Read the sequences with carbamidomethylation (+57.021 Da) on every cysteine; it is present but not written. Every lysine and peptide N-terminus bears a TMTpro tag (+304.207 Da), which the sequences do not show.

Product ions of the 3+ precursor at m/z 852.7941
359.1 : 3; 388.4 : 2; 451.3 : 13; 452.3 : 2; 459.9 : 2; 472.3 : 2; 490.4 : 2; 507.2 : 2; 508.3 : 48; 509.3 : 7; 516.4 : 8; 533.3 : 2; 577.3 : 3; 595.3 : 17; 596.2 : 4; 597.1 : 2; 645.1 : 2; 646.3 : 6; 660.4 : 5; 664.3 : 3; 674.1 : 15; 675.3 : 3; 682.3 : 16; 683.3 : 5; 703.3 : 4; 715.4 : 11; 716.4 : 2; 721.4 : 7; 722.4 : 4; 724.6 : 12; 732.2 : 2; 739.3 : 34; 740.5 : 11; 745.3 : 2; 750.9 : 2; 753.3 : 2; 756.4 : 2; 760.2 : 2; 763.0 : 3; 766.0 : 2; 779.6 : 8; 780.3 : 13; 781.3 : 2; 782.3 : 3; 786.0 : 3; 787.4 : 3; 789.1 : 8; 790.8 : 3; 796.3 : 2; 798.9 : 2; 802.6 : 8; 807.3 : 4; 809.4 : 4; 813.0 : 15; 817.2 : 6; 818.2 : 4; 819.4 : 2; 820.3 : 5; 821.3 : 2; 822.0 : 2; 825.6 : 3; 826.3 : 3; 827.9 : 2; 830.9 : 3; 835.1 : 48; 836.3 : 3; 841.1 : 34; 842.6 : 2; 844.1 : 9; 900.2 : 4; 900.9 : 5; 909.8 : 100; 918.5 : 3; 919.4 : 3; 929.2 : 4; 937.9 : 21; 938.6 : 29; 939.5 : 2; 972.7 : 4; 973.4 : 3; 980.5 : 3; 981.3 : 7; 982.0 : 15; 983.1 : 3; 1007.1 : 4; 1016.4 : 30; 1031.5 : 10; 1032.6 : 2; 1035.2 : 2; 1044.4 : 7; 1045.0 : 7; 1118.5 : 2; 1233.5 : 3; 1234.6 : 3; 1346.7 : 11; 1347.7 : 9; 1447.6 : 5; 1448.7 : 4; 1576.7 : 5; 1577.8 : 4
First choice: NLQEEISDLTEQLGSSGK
How sure: 99%
Precursor error: +1.1 ppm
Protein: Myosin-7 (MYH7, P12883)
Taxon: Homo sapiens
Neutral mass: 2555.360 Da
Interpreted peaks:
ion	m/z
y1	451.3
y1+i	452.3
y2	508.3
y2+i	509.3
y3-18	577.3
y3	595.3
y3+i	596.2
b3	660.4
y4-18	664.3
b9(2+)	674.1
y4	682.3
y4+i	683.3
b10-18(2+)	715.4
y5-18	721.4
b10(2+)	724.6
y5	739.3
b11-18(2+) or b11-17(2+)	780.3
b12-18(2+)	844.1
b13(2+)	909.8
b5	918.5
b14(2+)	937.9
y7	980.5
b15(2+)	982.0
b16-18(2+) or b16-17(2+)	1016.4
b6	1031.5
b6+i	1032.6
b7	1118.5
b8	1233.5
b8+i	1234.6
b9	1346.7
b9+i	1347.7
b10	1447.6
b10+i	1448.7
b11	1576.7
b11+i	1577.8

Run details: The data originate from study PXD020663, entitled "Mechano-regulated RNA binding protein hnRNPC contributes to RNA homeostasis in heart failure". The sample was prepared from Homo sapiens. The protein sample was treated with trypsin for digestion. Data were collected with CID fragmentation on Orbitrap Fusion Lumos. Expect fragment mass errors of up to 0.5 m/z.